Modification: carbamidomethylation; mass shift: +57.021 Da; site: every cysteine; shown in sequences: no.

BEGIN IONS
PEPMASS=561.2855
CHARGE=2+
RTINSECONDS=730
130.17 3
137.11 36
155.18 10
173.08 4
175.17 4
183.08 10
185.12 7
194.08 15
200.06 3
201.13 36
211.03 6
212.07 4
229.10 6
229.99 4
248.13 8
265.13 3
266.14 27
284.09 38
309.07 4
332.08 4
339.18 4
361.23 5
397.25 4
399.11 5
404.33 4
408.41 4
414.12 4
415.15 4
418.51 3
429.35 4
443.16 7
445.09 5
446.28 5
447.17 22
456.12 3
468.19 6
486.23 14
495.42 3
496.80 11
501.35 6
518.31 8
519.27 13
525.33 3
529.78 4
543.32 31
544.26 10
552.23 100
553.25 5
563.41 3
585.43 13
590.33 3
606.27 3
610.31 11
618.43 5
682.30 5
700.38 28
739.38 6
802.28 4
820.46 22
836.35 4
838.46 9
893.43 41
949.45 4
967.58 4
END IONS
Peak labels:
y1 155.18
y2 284.09
y3 399.11
y4 486.23
y5 585.43
y6 700.38
y8 893.43
y8++ 447.17
y9++ 496.80
b2 229.10
b8 838.46
b9 967.58
y1-H2O 137.11
y2-H2O 266.14
y4-H2O 468.19
y6-H2O 682.30
b4-H2O 404.33
b5-H2O 519.27
b6-H2O 618.43
b8-H2O 820.46
b9-H2O 949.45
a2 201.13
precursor-H2O++ 552.23
Sequence: EVGK[Label:13C(6)15N(2)]DVSDEK[Label:13C(6)15N(2)] (99%)
Mods: a heavy SILAC label on K4 and a heavy SILAC label on K10; Mass error: -1.6 ppm; Bonds covered: 8 of 9; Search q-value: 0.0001; Precursor neutral mass: 1120.556 Da

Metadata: Taxon: Homo sapiens. Experimental condition: strain: HEK293 Flp-In T-REx; material: whole cell lysate; medium: SILAC DMEM high glucose with 10% dialyzed FBS; time: 72 h after siRNA transfection; silac mix: TRABD siRNA versus non-targeting siRNA. Peptides were generated by digestion with trypsin. Spectra were recorded on Orbitrap Ascend using HCD fragmentation. Fragment masses are of low resolution, good to about 0.5 m/z.